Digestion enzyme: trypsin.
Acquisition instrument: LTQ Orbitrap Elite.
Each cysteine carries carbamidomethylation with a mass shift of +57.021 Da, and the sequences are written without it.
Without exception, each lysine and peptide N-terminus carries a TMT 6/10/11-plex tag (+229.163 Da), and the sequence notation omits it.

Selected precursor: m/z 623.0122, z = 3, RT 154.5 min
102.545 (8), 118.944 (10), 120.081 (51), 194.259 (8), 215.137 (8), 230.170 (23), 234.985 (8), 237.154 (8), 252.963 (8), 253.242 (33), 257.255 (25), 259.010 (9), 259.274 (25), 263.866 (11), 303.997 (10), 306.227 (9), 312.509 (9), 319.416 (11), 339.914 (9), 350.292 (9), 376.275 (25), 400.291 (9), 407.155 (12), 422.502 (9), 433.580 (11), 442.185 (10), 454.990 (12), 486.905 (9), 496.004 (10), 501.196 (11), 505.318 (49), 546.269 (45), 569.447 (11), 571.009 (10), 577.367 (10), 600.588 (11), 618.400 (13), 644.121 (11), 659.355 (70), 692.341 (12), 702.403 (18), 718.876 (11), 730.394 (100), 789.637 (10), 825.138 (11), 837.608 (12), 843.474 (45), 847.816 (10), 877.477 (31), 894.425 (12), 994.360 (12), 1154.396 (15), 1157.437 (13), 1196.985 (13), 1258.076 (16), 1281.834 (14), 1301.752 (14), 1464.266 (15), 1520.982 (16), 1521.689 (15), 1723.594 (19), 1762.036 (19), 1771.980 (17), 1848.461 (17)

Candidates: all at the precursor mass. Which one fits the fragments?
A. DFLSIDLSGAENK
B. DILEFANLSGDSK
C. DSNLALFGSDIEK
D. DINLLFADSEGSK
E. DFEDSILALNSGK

Choose C, DSNLALFGSDIEK. Matched b and y ions per candidate: 1 for A, 1 for B, 8 for C, 1 for D and 1 for E.

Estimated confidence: 99%
Annotated peaks:
120.081 → imm(F)
230.170 → tag ion
376.275 → y1
407.155 → internal FGSD
505.318 → y2
546.269 → b3
618.400 → y3
659.355 → b4
730.394 → b5
843.474 → b6
877.477 → y6